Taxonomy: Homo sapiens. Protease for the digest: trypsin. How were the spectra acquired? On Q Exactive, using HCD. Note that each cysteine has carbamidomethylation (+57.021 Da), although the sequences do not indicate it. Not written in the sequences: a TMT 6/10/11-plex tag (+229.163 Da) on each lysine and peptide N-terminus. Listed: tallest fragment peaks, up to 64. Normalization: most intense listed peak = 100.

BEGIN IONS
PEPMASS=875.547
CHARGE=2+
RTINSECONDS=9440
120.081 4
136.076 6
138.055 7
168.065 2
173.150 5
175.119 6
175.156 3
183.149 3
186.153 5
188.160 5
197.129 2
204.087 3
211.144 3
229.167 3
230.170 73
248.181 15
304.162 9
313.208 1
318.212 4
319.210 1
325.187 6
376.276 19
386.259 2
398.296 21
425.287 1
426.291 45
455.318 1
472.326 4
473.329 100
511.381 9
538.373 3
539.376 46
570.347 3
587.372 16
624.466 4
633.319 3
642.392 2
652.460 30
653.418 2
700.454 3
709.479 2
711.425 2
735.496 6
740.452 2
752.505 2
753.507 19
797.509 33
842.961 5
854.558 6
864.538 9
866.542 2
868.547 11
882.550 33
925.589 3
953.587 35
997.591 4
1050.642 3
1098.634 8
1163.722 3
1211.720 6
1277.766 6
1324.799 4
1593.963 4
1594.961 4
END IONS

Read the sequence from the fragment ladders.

Precursor at m/z 875.547 and 2+, hence neutral mass 1749.079 Da.

y series, C-terminal residue first, counted from water plus a proton (19.018):
y1 376.276: +357.258 = K(+229.16)
y2 473.329: +97.053 = P
y3 587.372: +114.043 = N
y4 700.454: +113.082 = L/I
y5 797.509: +97.055 = P
y6 868.547: +71.038 = A
y7 997.591: +129.044 = E
y8 1098.634: +101.043 = T
y9 1211.720: +113.086 = L/I
y10 1324.799: +113.079 = L/I
The last y ion falls 425.29 short of MH+, which corresponds to a gap consistent with P + V, after taking off the terminal +229.16

Reading from the N-terminal end, the b series starts at a proton (1.007):
b2 426.291: +425.284 = a gap consistent with P + V, after taking off the terminal +229.16
b3 539.376: +113.085 = L/I
b4 652.460: +113.084 = L/I
b5 753.507: +101.047 = T
b6 882.550: +129.043 = E
b7 953.587: +71.037 = A
b8 1050.642: +97.055 = P
b9 1163.722: +113.080 = L/I
b10 1277.766: +114.044 = N
Taking water and the last b ion from MH+ leaves 454.31 = a gap consistent with K(+229.16) + P

Reading, N- to C-terminus: [425.284 Da]LLTEAPLNPK (unresolved stretches are given as masses). L = Leu or Ile.

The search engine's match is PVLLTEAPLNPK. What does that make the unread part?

- (+229.16)-PV: calculated 425.284, observed 425.284
Peptide mass: 1749.081 Da (calculated).

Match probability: 99%
Fragment ions: 376.276 (y1), 473.329 (y2), 587.372 (y3), 700.454 (y4), 797.509 (y5), 868.547 (y6), 997.591 (y7), 1098.634 (y8), 1211.720 (y9), 1324.799 (y10), 426.291 (b2), 539.376 (b3), 652.460 (b4), 753.507 (b5), 882.550 (b6), 953.587 (b7), 1050.642 (b8), 1163.722 (b9), 1277.766 (b10), 455.318 (y2-H2O), 570.347 (y3-NH3), 735.496 (b5-H2O), 864.538 (b6-H2O), 398.296 (a2), 511.381 (a3), 624.466 (a4), 854.558 (a6), 925.589 (a7), 866.542 (precursor-H2O++), 183.149 (int PL-CO), 211.144 (int PL), 325.187 (int PLN), 230.170 (intact tag)